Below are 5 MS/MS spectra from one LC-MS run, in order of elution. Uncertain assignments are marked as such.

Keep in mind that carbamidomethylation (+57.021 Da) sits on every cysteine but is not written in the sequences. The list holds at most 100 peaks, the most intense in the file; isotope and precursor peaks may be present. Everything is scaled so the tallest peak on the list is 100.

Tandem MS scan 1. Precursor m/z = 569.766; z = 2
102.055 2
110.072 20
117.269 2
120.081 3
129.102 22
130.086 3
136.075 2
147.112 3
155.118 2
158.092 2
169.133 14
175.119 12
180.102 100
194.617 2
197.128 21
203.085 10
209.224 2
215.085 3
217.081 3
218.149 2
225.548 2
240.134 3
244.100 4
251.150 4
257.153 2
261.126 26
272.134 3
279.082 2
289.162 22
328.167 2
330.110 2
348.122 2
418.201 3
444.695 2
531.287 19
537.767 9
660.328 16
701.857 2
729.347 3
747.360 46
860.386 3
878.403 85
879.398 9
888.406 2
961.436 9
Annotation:
ion	m/z
y1	175.119
y2	289.162
y3	418.201
y4	531.287
y5	660.328
y6	747.360
y7	878.403
b2	261.126
y1-NH3	158.092
y2-NH3	272.134
y6-H2O	729.347
y7-H2O	860.386
y8-CH4SO	961.436
b2-CH4SO	197.128
b3-CH4SO	328.167
prec-CH4SO^2+	537.767
int SE	217.081
int M(+15.99)M	279.082
int MSE-H2O	330.110
int MSE	348.122
imm(E)	102.055
Candidates, best first:
* LM(+15.99)MSELENR: 99%
Cleavages seen: 7 of 8; Protein: Adenylate kinase 4, mitochondrial (AK4, P27144); Organism: Homo sapiens

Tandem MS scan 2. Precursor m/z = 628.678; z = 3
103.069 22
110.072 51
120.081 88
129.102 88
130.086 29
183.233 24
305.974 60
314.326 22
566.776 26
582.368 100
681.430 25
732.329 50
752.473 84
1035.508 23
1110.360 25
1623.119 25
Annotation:
ion	m/z
y6	732.329
y9	1035.508
y10^2+	566.776
b5	582.368
b6	681.430
b7	752.473
y1-H2O	129.102
y1-NH3	130.086
imm(H)	110.072
imm(F)	120.081
Candidates, best first:
* IRVNVVAPGFVHTDMTK: 90%
Cleavages seen: 5 of 16; Protein: 3-oxoacyl-[acyl-carrier-protein] reductase (CBR4, Q8N4T8); Organism: Homo sapiens

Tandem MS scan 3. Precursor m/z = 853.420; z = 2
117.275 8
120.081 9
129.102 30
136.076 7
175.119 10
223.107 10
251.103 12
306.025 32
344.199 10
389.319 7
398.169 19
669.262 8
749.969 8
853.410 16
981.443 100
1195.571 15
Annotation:
ion	m/z
y1	175.119
y7	981.443
y9	1195.571
b2	251.103
b3	398.169
a2	223.107
prec^2+	853.410
imm(F)	120.081
imm(Y)	136.076
Candidates, best first:
* SYFLTIPYEECKR: 90%
Cleavages seen: 5 of 12; Protein: Nicotinamide riboside kinase 1 (NMRK1, Q9NWW6); Organism: Homo sapiens

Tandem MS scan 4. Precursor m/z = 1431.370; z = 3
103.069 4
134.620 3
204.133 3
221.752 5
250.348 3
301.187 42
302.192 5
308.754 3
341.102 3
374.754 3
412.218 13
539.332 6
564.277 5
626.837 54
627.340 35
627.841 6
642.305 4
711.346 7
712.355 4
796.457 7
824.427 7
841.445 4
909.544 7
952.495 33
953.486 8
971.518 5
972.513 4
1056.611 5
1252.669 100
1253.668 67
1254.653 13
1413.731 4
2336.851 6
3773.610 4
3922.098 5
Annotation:
ion	m/z
y2	204.133
y3	301.187
y9	971.518
y12	1252.669
y12^2+	626.837
b5	539.332
b8	796.457
b9	909.544
b10	1056.611
b13	1413.731
y4-NH3	412.218
int PPSPAN	564.277
int PSITNE	642.305
y3 iso1	302.192
y12^2+ iso1	627.340
y12^2+ iso2	627.841
y9 iso1	972.513
y12 iso1	1253.668
Candidates, best first:
* VRSPVSGILFNNEMDDFSSPSITNEFGVPPSPANFIQPGK: 60%
* none of these: 40%

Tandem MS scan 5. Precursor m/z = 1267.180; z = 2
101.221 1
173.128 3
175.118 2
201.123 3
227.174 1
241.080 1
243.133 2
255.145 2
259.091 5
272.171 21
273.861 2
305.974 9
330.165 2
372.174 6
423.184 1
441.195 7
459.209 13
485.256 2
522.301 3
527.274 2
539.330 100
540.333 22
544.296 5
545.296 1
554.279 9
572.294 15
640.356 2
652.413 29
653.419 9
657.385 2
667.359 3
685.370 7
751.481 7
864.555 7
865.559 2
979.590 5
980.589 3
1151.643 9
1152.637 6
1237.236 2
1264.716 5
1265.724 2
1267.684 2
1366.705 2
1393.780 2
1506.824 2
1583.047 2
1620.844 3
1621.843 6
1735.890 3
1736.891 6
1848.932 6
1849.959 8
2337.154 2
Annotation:
ion	m/z
y1	175.118
y2	272.171
y5	539.330
y6	652.413
y7	751.481
y9	979.590
y11	1151.643
y12	1264.716
y14	1506.824
y16	1735.890
b2	201.123
b3	330.165
b4	459.209
b5	572.294
b6	685.370
y2-NH3	255.145
y5-NH3	522.301
b4-H2O	441.195
b5-H2O	554.279
b6-H2O	667.359
a2	173.128
a5	544.296
int LI	227.174
int EE-H2O	241.080
int LE	243.133
int EE	259.091
int LEE	372.174
int LEEL	485.256
y5 iso1	540.333
a5 iso1	545.296
y6 iso1	653.419
y9 iso1	980.589
y11 iso1	1152.637
y12 iso1	1265.724
Candidates, best first:
* SLEELILDNNQLGDDLVLPGLPR: 99%
Cleavages seen: 15 of 22; Protein: Leucine-rich melanocyte differentiation-associated protein (LRMDA, Q9H2I8); Organism: Homo sapiens

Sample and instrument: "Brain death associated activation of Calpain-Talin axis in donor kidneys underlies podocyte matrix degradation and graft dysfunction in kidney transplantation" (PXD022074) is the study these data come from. Material from Homo sapiens was analysed. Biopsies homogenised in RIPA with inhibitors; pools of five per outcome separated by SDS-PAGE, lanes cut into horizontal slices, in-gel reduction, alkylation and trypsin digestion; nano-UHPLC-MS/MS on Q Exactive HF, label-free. Sample conditions: run type: fraction series; material: kidney cortex biopsy, pooled; fraction: gel slice 19. Proteolytic enzyme: trypsin. Acquisition instrument: Q Exactive HF.